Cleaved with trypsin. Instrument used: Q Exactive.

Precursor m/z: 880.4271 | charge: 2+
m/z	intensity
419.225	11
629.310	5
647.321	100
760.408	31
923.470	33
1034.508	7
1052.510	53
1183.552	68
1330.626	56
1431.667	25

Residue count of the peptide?
Residues: 17.

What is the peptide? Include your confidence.
#1 LAGSTFMEYLPMGGSAK (confidence 99%)

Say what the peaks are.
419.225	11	y(5)
629.310	5	y(7)-H2O
647.321	100	y(7)
760.408	31	y(8)
923.470	33	y(9)
1034.508	7	y(10)-H2O
1052.510	53	y(10)
1183.552	68	y(11)
1330.626	56	y(12)
1431.667	25	y(13)

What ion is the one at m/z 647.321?
Assignment for m/z 647.321: y(7), i.e. the last 7 residues (PMGGSAK), charge 1+.

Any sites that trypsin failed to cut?
No.

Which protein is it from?
Aspartate aminotransferase, mitochondrial (ASP1, P46643), residues 87 to 103 (other genes whose proteins hold it: 2).

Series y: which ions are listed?
y5, y7, y8, y9, y10, y11, y12 and y13.